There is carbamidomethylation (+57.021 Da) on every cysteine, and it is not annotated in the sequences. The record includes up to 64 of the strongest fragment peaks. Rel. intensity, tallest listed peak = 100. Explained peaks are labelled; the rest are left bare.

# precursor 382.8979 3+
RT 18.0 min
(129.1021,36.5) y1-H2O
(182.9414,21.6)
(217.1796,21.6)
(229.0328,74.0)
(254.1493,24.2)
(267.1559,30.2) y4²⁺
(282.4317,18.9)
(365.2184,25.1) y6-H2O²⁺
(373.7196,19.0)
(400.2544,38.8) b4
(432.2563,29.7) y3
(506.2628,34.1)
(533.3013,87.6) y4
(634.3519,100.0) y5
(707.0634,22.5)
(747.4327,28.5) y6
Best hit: KATVLTTERK
Posterior probability: 90%
Formula: C49H91N15O16
Precursor mass error: -4.3 ppm
Share of listed intensity explained: 61%
Protein: Pre-mRNA-processing factor 19 (PRPF19, Q9UMS4)
Protein positions: 179-188
Measured neutral mass: 1145.672 Da
Order not shown by the fragments: K1-V4, E8-K10

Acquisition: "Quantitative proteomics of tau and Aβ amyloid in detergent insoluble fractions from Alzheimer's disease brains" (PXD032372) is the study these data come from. Sample from Homo sapiens. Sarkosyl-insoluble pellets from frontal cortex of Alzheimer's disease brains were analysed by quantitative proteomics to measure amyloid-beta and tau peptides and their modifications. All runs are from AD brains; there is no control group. Sample details: material: frontal cortex; clinical group: Alzheimer's disease. The enzyme used for digestion was Lys-N. Spectra were recorded on Orbitrap Eclipse using HCD fragmentation.